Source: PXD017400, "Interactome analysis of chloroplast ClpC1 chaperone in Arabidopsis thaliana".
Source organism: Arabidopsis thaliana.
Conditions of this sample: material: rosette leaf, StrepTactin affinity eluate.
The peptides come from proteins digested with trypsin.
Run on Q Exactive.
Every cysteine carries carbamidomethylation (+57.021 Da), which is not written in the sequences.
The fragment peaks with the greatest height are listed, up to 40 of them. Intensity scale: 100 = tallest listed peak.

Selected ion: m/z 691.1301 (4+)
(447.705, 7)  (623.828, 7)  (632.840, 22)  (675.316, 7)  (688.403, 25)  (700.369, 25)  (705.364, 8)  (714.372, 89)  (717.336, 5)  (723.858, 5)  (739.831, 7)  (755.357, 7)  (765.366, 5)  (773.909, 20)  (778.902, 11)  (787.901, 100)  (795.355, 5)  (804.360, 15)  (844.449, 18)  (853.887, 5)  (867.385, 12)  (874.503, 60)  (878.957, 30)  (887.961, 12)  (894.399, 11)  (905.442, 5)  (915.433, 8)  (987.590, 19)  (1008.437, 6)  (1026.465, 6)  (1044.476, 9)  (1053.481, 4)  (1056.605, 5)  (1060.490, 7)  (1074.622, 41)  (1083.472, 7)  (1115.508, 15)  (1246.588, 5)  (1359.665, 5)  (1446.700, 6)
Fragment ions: y6 688.403, y8 874.503, y9 987.590, y10 1074.622, b13++ 632.840, b14++ 714.372, b15++ 787.901, b16++ 844.449, b17++ 887.961, y10-H2O 1056.605, b14-H2O++ 705.364, b15-H2O++ 778.902, b17-H2O++ 878.957
Proposed sequence: KSLSVKPHADGSGYFISLSVNNSILK
Est. probability: 0.90
Other contenders: none in contention
Mods: none; Chemical formula: C124H201N33O38; Mass error: +3.7 ppm; Intensity explained: 66%; Backbone bonds with an ion: 7 of 25; Measured neutral mass: 2760.491 Da